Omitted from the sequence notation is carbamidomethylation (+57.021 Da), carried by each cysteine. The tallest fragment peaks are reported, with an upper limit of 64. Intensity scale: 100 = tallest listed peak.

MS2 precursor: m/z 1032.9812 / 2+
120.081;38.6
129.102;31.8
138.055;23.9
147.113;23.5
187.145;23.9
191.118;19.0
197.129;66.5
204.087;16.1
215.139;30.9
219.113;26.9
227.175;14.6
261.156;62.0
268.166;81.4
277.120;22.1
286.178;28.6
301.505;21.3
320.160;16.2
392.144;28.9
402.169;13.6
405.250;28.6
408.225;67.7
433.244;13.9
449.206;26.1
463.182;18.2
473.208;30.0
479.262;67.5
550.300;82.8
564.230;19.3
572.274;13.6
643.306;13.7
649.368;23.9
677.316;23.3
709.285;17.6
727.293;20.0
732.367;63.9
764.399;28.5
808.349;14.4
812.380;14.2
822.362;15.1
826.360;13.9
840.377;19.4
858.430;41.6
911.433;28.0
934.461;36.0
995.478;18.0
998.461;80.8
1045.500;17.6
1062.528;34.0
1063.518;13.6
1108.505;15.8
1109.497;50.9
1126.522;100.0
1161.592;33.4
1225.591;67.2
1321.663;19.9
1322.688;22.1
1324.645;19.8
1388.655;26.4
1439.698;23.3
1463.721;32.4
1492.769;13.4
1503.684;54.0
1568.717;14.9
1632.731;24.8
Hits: {"ITAFEDYVQSM[Oxidation]DVAAFNK": 0.99}
Modified residues: oxidation on M11; Calculated monoisotopic mass: 2063.9510 Da; Precursor error: -1.5 ppm; Intensity explained: 75%; Backbone bonds with an ion: 16 of 17; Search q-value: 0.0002; Neutral mass: 2063.948 Da; Order not shown by the fragments: I1-T2
Peak assignments:
* 147.113 = y1
* 261.156 = y2
* 408.225 = y3
* 479.262 = y4
* 550.300 = y5
* 649.368 = y6
* 764.399 = y7
* 911.433 = y8
* 998.461 = y9
* 1126.522 = y10
* 1225.591 = y11
* 1388.655 = y12
* 1503.684 = y13
* 1632.731 = y14
* 215.139 = b2
* 286.178 = b3
* 433.244 = b4
* 677.316 = b6
* 840.377 = b7
* 129.102 = y1-H2O
* 934.461 = y9-CH4SO
* 1062.528 = y10-CH4SO
* 1108.505 = y10-H2O
* 1109.497 = y10-NH3
* 1161.592 = y11-CH4SO
* 1568.717 = y14-CH4SO
* 808.349 = y14-NH3²⁺
* 197.129 = b2-H2O
* 268.166 = b3-H2O
* 822.362 = b7-H2O
* 187.145 = a2
* 405.250 = a4
* 812.380 = a7
* 191.118 = internal-AF-CO
* 219.113 = internal-AF
* 277.120 = internal-FE
* 320.160 = internal-TAF
* 392.144 = internal-FED
* 449.206 = internal-TAFE
* 463.182 = internal-AFED
* 120.081 = Imm-F

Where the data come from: Experimental condition: organism: Gallus gallus; fraction: high-pH fraction 7. The sample was digested using trypsin. Note that the data were acquired on Q Exactive with HCD fragmentation.